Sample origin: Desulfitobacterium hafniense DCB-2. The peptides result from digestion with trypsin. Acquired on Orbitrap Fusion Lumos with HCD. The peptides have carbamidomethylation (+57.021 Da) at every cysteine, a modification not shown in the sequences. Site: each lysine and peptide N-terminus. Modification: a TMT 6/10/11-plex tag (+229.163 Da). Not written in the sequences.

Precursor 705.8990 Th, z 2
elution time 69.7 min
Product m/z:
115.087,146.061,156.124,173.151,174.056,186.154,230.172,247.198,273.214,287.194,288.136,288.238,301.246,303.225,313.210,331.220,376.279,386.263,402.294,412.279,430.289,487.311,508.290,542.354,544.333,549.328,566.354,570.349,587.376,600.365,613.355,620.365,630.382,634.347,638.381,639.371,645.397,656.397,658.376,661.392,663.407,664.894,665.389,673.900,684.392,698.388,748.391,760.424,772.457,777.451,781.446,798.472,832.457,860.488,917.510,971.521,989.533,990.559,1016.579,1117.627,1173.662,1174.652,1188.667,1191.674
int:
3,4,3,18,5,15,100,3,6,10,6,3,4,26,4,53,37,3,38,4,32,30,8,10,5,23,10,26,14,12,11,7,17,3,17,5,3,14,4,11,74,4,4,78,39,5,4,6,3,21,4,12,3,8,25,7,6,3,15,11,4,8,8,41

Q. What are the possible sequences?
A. TVGM(+15.99)NPW(+3.99)K (confidence 90%)

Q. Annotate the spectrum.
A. tag ion 230.172 | a1 303.225 | b1 331.220 | y1 376.279 | a2 402.294 | b2-H2O 412.279 | b2 430.289 | b3 487.311 | y2-NH3 549.328 | y2 566.354 | b4-CH4SO 570.349 | b4 634.347 | y3-H2O 645.397 | y3 663.407 | p-CH4SO++ 673.900 | b5-CH4SO 684.392 | b5 748.391 | y4-NH3 760.424 | y4 777.451 | b6-CH4SO 781.446 | y5-CH4SO 860.488 | y6-CH4SO 917.510 | b7-CH4SO 971.521 | y7-CH4SO 1016.579

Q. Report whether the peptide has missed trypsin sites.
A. No missed cleavages.